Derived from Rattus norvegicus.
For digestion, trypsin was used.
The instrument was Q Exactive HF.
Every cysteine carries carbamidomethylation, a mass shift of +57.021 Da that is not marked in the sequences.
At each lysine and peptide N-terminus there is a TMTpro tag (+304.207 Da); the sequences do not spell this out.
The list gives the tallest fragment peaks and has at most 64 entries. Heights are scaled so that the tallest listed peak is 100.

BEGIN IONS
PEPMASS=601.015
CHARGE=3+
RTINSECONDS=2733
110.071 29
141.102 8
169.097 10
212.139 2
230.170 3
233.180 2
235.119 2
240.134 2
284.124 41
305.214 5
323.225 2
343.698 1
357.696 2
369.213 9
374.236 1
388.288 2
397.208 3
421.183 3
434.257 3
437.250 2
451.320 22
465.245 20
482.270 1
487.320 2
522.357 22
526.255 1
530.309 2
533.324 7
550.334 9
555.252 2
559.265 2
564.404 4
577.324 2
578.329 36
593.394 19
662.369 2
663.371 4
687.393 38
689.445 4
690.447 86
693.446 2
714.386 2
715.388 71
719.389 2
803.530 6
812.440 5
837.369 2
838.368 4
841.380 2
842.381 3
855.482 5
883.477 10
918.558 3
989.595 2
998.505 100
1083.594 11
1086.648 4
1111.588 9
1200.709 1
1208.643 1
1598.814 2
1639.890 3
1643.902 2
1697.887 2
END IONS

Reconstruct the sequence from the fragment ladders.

A precursor at m/z 601.015 with charge 3+ means a neutral mass of 1800.023 Da.

From the C-terminus, the y series, with water plus one proton (19.018) as its origin:
y1 451.320: +432.302 = K(+304.21)
y2 522.357: +71.037 = A
y3 593.394: +71.037 = A
y4 690.447: +97.053 = P
y5 803.530: +113.083 = L/I
y6 918.558: +115.028 = D
y7 989.595: +71.037 = A
y8 1086.648: +97.053 = P
Gap from the last y ion to MH+: 714.38 = a stretch that the mass alone does not identify

b series, N-terminal end first, starting from the mass of a proton (1.007):
b1 465.245: +464.238 = C(+57.02) with the terminal +304.21
b2 578.329: +113.084 = L/I
b3 715.388: +137.059 = H
b4 812.440: +97.052 = P
b5 883.477: +71.037 = A
b6 998.505: +115.028 = D
b7 1111.588: +113.083 = L/I
b8 1208.643: +97.055 = P
From the last b ion to the whole peptide (MH+, less water): 574.38 = a stretch that the mass alone does not identify

The matching peptide is CIHPADIPAAK; 1800.021 Da is its calculated mass. The steps do not tell L from I, so the letters chosen there are not shown by the ladders.

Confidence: secure, 99%
Marked peaks: imm(H) = 110.071; PA-CO internal = 141.102; PA internal = 169.097; HP internal = 235.119; PAA internal = 240.134; PAD internal = 284.124; intact tag = 305.214; PADI internal = 397.208; HPAD internal = 421.183; a1 = 437.250; y1 = 451.320; b1 = 465.245; y2 = 522.357; a2 = 550.334; b2 = 578.329; y3 = 593.394; a3 = 687.393; y4 = 690.447; b3 = 715.388; y5 = 803.530; b4 = 812.440; a5 = 855.482; b5 = 883.477; y6 = 918.558; y7 = 989.595; b6 = 998.505; a7 = 1083.594; y8 = 1086.648; b7 = 1111.588; b8 = 1208.643